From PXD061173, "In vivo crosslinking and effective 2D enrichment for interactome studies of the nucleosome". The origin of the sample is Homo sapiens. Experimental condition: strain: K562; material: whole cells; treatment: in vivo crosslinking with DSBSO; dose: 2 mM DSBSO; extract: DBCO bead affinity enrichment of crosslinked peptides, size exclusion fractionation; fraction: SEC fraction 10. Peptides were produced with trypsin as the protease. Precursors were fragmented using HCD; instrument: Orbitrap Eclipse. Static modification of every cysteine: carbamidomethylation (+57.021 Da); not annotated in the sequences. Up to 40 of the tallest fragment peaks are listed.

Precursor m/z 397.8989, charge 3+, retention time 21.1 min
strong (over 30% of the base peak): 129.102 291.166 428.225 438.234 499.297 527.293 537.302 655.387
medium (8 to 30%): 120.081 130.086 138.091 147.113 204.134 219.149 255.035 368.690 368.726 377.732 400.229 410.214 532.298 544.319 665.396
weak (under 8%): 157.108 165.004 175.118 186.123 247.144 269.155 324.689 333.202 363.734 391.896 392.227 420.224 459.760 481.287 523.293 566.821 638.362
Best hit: RPSSVKVFSGK 99%
Modified residues: none; Molecular formula: C53H90N16O15; Mass error: -1.9 ppm; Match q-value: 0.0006; Protein: Heterogeneous nuclear ribonucleoprotein L (HNRNPL, P14866); Residues: 528-538; Observed mass: 1190.675 Da; Order not fixed by the main ion series: R1-S4
Assignments: 120.081 imm(F), 129.102 y1-H2O, 130.086 y1-NH3, 147.113 y1, 186.123 y2-H2O, 204.134 y2, 219.149 int VF-CO, 247.144 int VF, 269.155 y5++, 291.166 y3, 324.689 y6-NH3++, 333.202 y6++, 368.726 b7-H2O++, 377.732 b7++, 391.896 parent-H2O+++, 392.227 parent-NH3+++, 400.229 a4, 410.214 b4-H2O, 420.224 y4-H2O, 428.225 b4, 438.234 y4, 499.297 a5, 523.293 b10++, 527.293 b5, 537.302 y5, 638.362 b6-NH3, 655.387 b6, 665.396 y6